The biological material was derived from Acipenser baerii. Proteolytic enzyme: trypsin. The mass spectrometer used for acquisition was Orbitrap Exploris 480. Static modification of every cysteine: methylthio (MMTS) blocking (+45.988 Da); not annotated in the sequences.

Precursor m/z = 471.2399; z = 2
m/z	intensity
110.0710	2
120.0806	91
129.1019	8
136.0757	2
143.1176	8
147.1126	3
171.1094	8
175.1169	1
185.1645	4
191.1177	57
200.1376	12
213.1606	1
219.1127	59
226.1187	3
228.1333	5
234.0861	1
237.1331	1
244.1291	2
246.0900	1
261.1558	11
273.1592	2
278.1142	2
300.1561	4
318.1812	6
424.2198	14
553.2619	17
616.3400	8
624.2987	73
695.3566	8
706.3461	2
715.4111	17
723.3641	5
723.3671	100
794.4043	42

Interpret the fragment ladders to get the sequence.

Neutral mass 940.465 Da (precursor m/z 471.2399, 2+).

y series, reading in from the C-terminus, initial value water plus a proton (19.018):
y1 147.1126: +128.0948 = K
y2 261.1558: +114.0432 = N
y3 424.2198: +163.0640 = Y
y4 553.2619: +129.0421 = E
y5 624.2987: +71.0368 = A
y6 723.3671: +99.0684 = V
y7 794.4043: +71.0372 = A
The gap from the last y ion to the whole peptide (MH+) is 147.07, which corresponds to F

b ladder, starting at 1.007 for a proton, read from the N-terminus:
b2 219.1127: +218.1054 = possibly A + F (order not shown)
b3 318.1812: +99.0685 = V

The spectrum is assigned to FAVAEYNK, calculated mass 940.465 Da.

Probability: 99%
Assigned peaks:
120.0806 → imm(F)
129.1019 → y_1-18
136.0757 → imm(Y)
147.1126 → y_1
191.1177 → a_2
219.1127 → b_2
244.1291 → y_2-17
261.1558 → y_2
278.1142 → int(YN)
300.1561 → int(VAE)
318.1812 → b_3
424.2198 → y_3
553.2619 → y_4
624.2987 → y_5
706.3461 → y_6-17
723.3671 → y_6
794.4043 → y_7